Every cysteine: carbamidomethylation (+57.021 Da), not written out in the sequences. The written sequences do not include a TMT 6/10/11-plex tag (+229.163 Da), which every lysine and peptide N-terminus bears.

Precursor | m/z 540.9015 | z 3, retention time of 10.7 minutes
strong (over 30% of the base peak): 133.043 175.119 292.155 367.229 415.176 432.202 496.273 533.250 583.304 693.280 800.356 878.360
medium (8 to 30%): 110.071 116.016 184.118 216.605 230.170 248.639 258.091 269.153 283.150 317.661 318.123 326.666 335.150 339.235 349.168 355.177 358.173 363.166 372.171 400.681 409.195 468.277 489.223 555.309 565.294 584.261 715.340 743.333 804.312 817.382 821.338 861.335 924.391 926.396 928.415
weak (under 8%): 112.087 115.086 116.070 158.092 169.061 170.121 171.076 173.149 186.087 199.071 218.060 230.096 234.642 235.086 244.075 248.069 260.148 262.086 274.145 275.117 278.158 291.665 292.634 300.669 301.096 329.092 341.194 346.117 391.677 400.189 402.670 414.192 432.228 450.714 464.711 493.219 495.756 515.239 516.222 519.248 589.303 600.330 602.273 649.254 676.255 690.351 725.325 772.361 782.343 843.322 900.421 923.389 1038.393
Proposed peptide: HESCGQCTPCR, 0.99
Modifications: only the fixed ones | Formula: C59[13C]4H102N21[15N]O22S3 | Theoretical neutral mass: 1619.6806 Da | Error: +1.3 ppm | Matched intensity: 75% | Taxon: Mus musculus
Fragment ions: y1 175.119; y2 335.150; y3 432.202; y3(2+) 216.605; y4 533.250; y5 693.280; y6 821.338; y7 878.360; y8 1038.393; b1 367.229; b1(2+) 184.118; b2 496.273; b2(2+) 248.639; b3 583.304; b3(2+) 292.155; b4 743.333; b4(2+) 372.171; b5 800.356; b5(2+) 400.681; b6 928.415; b6(2+) 464.711; y1-NH3 158.092; y2-NH3 318.123; y3-H2O 414.192; y3-NH3 415.176; y4-H2O 515.239; y4-NH3 516.222; y5-NH3 676.255; y6-NH3 804.312; y7-NH3 861.335; b3-H2O 565.294; b3-H2O(2+) 283.150; b4-H2O 725.325; b4-H2O(2+) 363.166; b5-H2O 782.343; b5-H2O(2+) 391.677; a1 339.235; a2 468.277; a3 555.309; a4 715.340; a5 772.361; a6 900.421; internal GQ 186.087; internal CG 218.060; internal PC-CO 230.096; internal CT-H2O 244.075; internal SC 248.069; internal PC 258.091; internal CT 262.086; internal CGQ 346.117; imm H 110.071; imm R-NH3 112.087; imm C(cam) 133.043; tag ion 230.170

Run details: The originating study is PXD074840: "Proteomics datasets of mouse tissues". This sample is of Mus musculus origin. Recorded for this sample: strain: C57BL/6N; sex: male and female mixed in TMT set. The peptides come from proteins digested with trypsin. The spectra come from Orbitrap Exploris 240, and fragmentation was by HCD.